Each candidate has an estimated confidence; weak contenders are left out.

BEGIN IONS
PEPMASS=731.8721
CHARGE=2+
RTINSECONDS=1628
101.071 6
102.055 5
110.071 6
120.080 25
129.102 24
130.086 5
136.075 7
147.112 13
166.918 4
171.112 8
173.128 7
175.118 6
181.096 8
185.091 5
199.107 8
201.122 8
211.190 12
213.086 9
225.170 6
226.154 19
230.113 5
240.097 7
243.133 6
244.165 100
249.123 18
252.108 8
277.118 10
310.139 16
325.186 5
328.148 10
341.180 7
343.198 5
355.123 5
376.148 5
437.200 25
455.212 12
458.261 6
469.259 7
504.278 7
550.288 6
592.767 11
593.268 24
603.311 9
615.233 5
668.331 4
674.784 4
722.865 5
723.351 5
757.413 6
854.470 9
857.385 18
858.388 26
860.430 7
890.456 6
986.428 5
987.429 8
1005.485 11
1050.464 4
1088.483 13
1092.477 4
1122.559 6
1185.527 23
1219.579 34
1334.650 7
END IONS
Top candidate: KPDYVSTVDVDPK [firm, 99%]
Modifications: none; Theoretical neutral mass: 1461.7351 Da; Precursor mass error: -3.7 ppm; Intensity explained: 38%; Bond coverage: 8 of 12; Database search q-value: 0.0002; Measured neutral mass: 1461.730 Da; Order taken from the database: Y4-V5, S6-V8, V10-D11
Peak assignments:
244.165 y2
1219.579 b11
129.102 y1-H2O
226.154 b2
147.112 y1
1005.485 b9
603.311 b5
860.430 y8
136.075 imm(Y)
341.180 b3
1334.650 y12
890.456 b8
458.261 y4
1122.559 y10
376.148 internal PDY
722.865 precursor-H2O²⁺
130.086 y1-NH3

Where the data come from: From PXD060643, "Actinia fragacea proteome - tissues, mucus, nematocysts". The sample comes from Actinia fragacea. Protease for the digest: trypsin. The instrument was Q Exactive HF.